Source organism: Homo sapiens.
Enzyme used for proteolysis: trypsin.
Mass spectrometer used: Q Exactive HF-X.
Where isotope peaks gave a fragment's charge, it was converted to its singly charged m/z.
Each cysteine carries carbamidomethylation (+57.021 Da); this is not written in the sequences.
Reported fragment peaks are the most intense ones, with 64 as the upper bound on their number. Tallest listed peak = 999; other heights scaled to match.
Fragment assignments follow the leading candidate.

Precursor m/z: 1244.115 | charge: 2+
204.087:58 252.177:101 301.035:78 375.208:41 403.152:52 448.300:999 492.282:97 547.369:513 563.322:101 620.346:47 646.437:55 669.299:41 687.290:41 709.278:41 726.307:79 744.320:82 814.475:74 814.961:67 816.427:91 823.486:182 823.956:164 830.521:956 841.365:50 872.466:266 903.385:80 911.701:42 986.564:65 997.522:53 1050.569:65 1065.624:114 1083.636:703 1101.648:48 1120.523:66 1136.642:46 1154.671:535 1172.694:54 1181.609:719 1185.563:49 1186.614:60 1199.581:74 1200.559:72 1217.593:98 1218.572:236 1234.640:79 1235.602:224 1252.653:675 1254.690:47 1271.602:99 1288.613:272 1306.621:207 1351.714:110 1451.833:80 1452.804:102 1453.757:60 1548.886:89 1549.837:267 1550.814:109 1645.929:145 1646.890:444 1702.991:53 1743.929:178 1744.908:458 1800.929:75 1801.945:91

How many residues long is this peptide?
It has 25 residues.

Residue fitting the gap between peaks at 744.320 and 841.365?
Between the peaks lies a gap of 97.045, matching proline (P), for which the residue mass is 97.053.

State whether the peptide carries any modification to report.
Yes, list phosphorylation on S17 and a heavy SILAC label on R25.

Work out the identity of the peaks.
y2 252.177
y4 448.300
y5 547.369
y6 646.437
y8 830.521
y9 997.522
y11 1181.609
y12 1252.653
y13 1351.714
y15 1549.837
y16 1646.890
y17 1743.929
y17^2+ 872.466
y18 1800.929
b7 687.290
b8 744.320
b9 841.365
b13 1235.602
b14 1306.621
y10-H3PO4 986.564
y11-H3PO4 1083.636
y12-H3PO4 1154.671
y12-H2O 1234.640
y15-H3PO4 1451.833
y16-H3PO4 1548.886
y17-H3PO4 1645.929
y17-H3PO4^2+ 823.486
b8-H2O 726.307
b13-H2O 1217.593
b13-NH3 1218.572
b14-H2O 1288.613
int. PPPTV 492.282
int. PPPTVA 563.322
y18 M+1 1801.945

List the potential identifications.
1. LSEGEGNGPPPTVAPSS[+79.9663]PSVVPVAR[+6.0201] (95%)

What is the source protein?
TBC1 domain family member 2B (TBC1D2B, Q9UPU7), residues 457 to 481.

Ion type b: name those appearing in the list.
b7, b8, b9, b13 and b14.

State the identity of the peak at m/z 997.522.
m/z 997.522, ion y9, the last 9 residues (SPSVVPVAR), charge 1+.

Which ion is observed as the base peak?
m/z: 448.300 | Ion: y4 | Description: the last 4 residues (PVAR), charge 1+